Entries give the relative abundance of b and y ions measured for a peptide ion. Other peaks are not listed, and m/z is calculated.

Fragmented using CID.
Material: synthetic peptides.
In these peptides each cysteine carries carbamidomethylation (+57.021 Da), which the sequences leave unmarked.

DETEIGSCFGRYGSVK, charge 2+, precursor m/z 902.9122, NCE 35
333.213 20 "y3"
346.124 30 "b3"
390.235 50 "y4"
457.248 160 "y8++"
475.167 120 "b4"
537.263 20 "y9++"
553.298 140 "y5"
580.779 50 "y10++"
588.251 60 "b5"
609.290 190 "y11++"
626.767 50 "b11++"
645.273 40 "b6"
665.832 310 "y12++"
708.298 20 "b12++"
709.399 80 "y6"
730.354 190 "y13++"
732.305 30 "b7"
736.809 30 "b13++"
766.421 240 "y7"
780.877 430 "y14++"
829.859 50 "b15++"
845.399 660 "y15++"
892.335 20 "b8"
913.489 160 "y8"
1039.404 20 "b9"
1073.520 190 "y9"
1096.425 20 "b10"
1160.552 210 "y10"
1217.573 1000 "y11"
1252.526 180 "b11"
1330.657 220 "y12"
1415.590 110 "b12"
1459.700 40 "y13"
1472.611 60 "b13"
1559.643 80 "b14"
1560.748 110 "y14"
1658.712 200 "b15"

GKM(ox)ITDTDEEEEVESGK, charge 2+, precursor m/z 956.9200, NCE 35
291.166 130 "y3"
420.209 261 "y4"
446.243 130 "b4"
519.277 217 "y5"
547.291 87 "b5"
648.320 174 "y6"
662.318 304 "b6"
763.365 87 "b7"
777.362 217 "y7"
855.357 130 "b15++"
864.362 174 "y15++"
878.392 304 "b8"
906.405 261 "y8"
1007.435 87 "b9"
1035.448 522 "y9"
1136.478 130 "b10"
1150.475 435 "y10"
1251.522 1000 "y11"
1265.520 130 "b11"
1366.549 696 "y12"
1394.563 174 "b12"
1467.597 913 "y13"
1493.631 217 "b13"
1580.681 391 "y14"
1622.674 217 "b14"
1709.706 43 "b15"
1727.716 87 "y15"

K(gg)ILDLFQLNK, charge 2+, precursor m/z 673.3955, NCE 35
261.156 80 "y2"
356.229 220 "b2"
374.240 90 "y3"
469.313 260 "b3"
486.779 10 "b7++"
502.298 110 "y4"
543.321 10 "b8++"
584.340 120 "b4"
600.343 10 "b9++"
649.367 210 "y5"
697.424 130 "b5"
762.451 230 "y6"
844.493 130 "b6"
877.478 470 "y7"
972.551 140 "b7"
990.562 1000 "y8"
1085.635 120 "b8"
1103.646 40 "y9"
1199.678 60 "b9"

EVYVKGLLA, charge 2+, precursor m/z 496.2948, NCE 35
203.139 516 "y2"
229.118 194 "b2"
373.245 290 "y4"
382.239 581 "y7++"
392.182 97 "b3"
451.771 742 "b8++"
501.340 1000 "y5"
600.408 387 "y6"
619.345 32 "b5"
763.471 774 "y7"
789.451 65 "b7"
902.535 32 "b8"

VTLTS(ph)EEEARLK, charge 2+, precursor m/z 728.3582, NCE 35
260.197 140 "y2"
373.214 10 "y6++"
415.255 150 "b4"
416.298 370 "y3"
437.735 40 "y7++"
487.335 670 "y4"
521.234 50 "y8++"
571.758 1000 "y9++"
582.253 200 "b5"
598.763 200 "b10++"
616.378 430 "y5"
628.300 550 "y10++"
711.296 710 "b6"
745.420 360 "y6"
840.339 50 "b7"
874.463 260 "y7"
969.381 80 "b8"
1040.418 30 "b9"
1041.461 200 "y8"
1142.509 100 "y9"
1196.520 140 "b10"
1255.593 20 "y10"
1309.604 260 "b11"
1356.641 10 "y11"